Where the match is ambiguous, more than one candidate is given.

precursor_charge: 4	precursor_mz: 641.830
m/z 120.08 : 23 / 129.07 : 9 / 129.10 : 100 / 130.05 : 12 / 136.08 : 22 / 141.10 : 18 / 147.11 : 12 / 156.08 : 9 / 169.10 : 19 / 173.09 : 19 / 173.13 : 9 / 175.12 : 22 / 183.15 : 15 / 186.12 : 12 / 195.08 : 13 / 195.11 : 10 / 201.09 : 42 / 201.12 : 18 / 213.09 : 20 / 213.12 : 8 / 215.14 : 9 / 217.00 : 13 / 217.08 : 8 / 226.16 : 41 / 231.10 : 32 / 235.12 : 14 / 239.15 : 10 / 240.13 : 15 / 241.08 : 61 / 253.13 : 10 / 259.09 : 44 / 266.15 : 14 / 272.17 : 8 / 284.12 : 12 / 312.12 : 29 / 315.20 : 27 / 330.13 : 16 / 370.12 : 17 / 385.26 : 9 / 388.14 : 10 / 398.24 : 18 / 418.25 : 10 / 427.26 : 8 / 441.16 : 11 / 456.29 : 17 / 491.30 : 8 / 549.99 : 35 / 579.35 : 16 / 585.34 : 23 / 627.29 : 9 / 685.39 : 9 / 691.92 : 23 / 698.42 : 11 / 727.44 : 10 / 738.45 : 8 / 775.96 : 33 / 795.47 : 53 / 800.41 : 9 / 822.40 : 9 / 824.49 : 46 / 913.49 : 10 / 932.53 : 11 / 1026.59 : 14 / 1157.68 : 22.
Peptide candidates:
* EEAEEEEAPPAPKPKHPLEALPR (99%)
Mods: none | Elemental formula: C113H178N30O38 | Calculated mass: 2563.2918 Da | Matched intensity: 62% | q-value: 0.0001 | Order taken from the database: E4-A8, P12-K13, P14-K15
Labelled peaks: 141.10 int AP-CO | 169.10 int AP | 173.09 int EA-CO | 175.12 y1+ | 195.11 int PP | 201.09 int EA | 226.16 int PK | 231.10 a2+ | 235.12 int HP | 241.08 b2-H2O+ | 259.09 b2+ | 266.15 int APP | 272.17 y2+ | 312.12 b3-H2O+ | 330.13 b3+ | 370.12 int EEE-H2O | 385.26 y3+ | 388.14 int EEE | 398.24 y7++ | 427.26 int LEAL | 441.16 b4-H2O+ | 456.29 y4+ | 491.30 int PPAPK | 549.99 y15+++ | 579.35 y10++ | 585.34 y5+ | 691.92 y12++ | 698.42 y6+ | 727.44 y13++ | 775.96 y14++ | 795.47 y7+ | 824.49 y15++ | 932.53 y8+ | 1157.68 y10+

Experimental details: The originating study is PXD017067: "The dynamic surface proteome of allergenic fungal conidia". Experimental condition: organism: Alternaria alternata; material: resting conidia. The protease here was trypsin. The experiment used Q Exactive as its mass spectrometer.